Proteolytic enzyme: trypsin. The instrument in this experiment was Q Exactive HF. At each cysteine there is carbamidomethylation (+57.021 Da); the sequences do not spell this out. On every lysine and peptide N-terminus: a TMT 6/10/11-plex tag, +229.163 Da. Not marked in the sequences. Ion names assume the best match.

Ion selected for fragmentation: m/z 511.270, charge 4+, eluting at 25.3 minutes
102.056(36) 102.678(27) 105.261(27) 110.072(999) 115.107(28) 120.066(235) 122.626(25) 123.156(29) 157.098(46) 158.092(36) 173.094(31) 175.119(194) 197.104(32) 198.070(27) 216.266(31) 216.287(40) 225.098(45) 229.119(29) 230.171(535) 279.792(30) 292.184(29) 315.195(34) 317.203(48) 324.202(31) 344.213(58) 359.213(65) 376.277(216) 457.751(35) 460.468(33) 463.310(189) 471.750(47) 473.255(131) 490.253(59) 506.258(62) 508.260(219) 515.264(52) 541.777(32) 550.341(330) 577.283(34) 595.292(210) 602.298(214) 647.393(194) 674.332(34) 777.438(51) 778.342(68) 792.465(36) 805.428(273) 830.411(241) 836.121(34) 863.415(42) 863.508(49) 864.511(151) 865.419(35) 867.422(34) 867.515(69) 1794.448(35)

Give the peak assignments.
376.277 -> y1 +K, 463.310 -> y2 +S, 550.341 -> y3 +S, 647.393 -> y4 +P, 324.202 -> y4++, 508.260 -> b2 +YD, 595.292 -> b3 +S, 805.428 -> b5 +PL, 471.750 -> b6++ +H, 515.264 -> b7++ +S, 315.195 -> y4-H2O++, 490.253 -> b2-H2O, 577.283 -> b3-H2O, 674.332 -> b4-H2O, 506.258 -> b7-H2O++, 541.777 -> b8-H2O++, 777.438 -> a5, 197.104 -> int HS-CO, 225.098 -> int HS, 110.072 -> immonium H, 230.171 -> whole tag

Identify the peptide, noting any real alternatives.
1. YDSPLHSASHAPSSK: 90%

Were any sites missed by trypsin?
No site was missed.

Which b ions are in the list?
b2, b3, b5, b6 and b7.

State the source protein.
Actin-binding LIM protein 1 (Ablim1, Q8K4G5), residues 721 to 735.

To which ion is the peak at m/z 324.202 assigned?
Ion y4++ is the peak at m/z 324.202: the last 4 residues (PSSK), charge 2+.